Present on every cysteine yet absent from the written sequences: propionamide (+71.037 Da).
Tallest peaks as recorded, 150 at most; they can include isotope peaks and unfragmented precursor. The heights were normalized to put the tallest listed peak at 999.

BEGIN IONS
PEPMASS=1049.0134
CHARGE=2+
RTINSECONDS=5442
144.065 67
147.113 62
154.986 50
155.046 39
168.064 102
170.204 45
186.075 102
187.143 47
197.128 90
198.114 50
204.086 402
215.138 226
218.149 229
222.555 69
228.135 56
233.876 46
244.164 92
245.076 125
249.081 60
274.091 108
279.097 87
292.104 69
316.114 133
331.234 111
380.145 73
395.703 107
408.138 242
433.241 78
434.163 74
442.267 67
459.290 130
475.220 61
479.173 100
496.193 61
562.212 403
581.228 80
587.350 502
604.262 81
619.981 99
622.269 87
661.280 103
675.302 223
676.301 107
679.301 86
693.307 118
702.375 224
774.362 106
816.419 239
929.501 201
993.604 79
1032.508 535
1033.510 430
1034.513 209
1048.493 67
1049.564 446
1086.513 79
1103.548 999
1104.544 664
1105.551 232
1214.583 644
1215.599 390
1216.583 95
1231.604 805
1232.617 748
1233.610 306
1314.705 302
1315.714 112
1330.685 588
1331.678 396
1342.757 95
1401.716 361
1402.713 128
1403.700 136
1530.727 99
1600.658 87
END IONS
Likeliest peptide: unknown
Observed mass: 2096.012 Da

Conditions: The sample originates from Homo sapiens. Recorded for this sample: material: brain tissue, Brodmann area 39; extract: sarkosyl-insoluble fraction; clinical group: progressive supranuclear palsy. Enzymatic digestion was performed using trypsin. Fragmentation was carried out by HCD, with Q Exactive HF as the instrument.